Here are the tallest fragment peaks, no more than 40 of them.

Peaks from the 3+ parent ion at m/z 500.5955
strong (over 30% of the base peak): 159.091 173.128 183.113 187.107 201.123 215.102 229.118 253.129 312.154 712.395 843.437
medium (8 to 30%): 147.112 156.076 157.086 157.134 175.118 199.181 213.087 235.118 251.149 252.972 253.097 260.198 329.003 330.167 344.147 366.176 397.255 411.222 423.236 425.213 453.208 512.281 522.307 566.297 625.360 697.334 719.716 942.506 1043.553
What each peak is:
843.437: y7
201.123: a2
712.395: y6
229.118: b2
187.107: DV-CO internal
312.154: VET-H2O internal
215.102: DV internal
397.255: y3
625.360: y5
512.281: y4
260.198: y2
147.112: y1
251.149: HL internal
453.208: SIDH internal
1043.553: y9
366.176: IDH internal
344.147: DVE internal
330.167: VET internal
942.506: y8
Putative IDs:
* LDVETVMSIDHLK (prob. 99%)
Modifications: none | Molecular formula: C65H110N16O22S | Monoisotopic mass: 1498.7701 Da | Bond coverage: 10 of 12 | Organism: Homo sapiens | Measured neutral mass: 1498.765 Da

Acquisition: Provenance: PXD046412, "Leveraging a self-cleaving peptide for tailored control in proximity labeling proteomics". Source organism: Homo sapiens. The sample: material: cells; extract: streptavidin pull-down of biotinylated proteins. The peptides result from digestion with trypsin. The mass spectrometer was Q Exactive HF. The software merged each recognised isotope cluster into one peak at charge 1.